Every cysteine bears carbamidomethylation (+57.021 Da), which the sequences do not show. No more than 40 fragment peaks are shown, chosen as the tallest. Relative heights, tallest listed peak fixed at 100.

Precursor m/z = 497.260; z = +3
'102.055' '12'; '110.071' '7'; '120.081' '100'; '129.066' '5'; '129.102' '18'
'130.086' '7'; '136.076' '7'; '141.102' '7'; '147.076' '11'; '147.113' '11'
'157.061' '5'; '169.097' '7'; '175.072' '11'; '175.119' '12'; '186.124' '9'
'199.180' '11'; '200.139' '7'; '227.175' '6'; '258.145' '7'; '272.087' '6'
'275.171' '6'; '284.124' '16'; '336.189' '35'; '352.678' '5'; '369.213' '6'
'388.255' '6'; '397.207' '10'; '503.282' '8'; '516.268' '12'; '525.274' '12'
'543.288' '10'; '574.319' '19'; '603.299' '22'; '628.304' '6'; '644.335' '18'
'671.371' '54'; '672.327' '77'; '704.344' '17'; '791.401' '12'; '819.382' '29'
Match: DRGLTEFPADLQK (99%)
Chemical formula: C65H104N18O22
Intensity explained: 68%
Bond coverage: 8 of 12
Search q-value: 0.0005
Order not fixed by the main ion series: D1-T5
Fragment annotation: 102.055 = Imm-E | 120.081 = Imm-F | 129.102 = y1-H2O | 130.086 = y1-NH3 | 141.102 = internal PA-CO | 147.113 = y1 | 169.097 = internal PA | 258.145 = y2-NH3 | 275.171 = y2 | 284.124 = internal PAD | 336.189 = y6 2+ | 388.255 = y3 | 397.207 = internal PADL | 503.282 = y4 | 525.274 = b5-H2O | 543.288 = b5 | 574.319 = y5 | 644.335 = a6 | 671.371 = y6 | 672.327 = b6

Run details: The sample originates from Homo sapiens. Conditions of this sample: material: right atrium biopsy; clinical group: mitral valve regurgitation; fraction: 4. The sample was digested using trypsin. Acquisition: HCD on Q Exactive.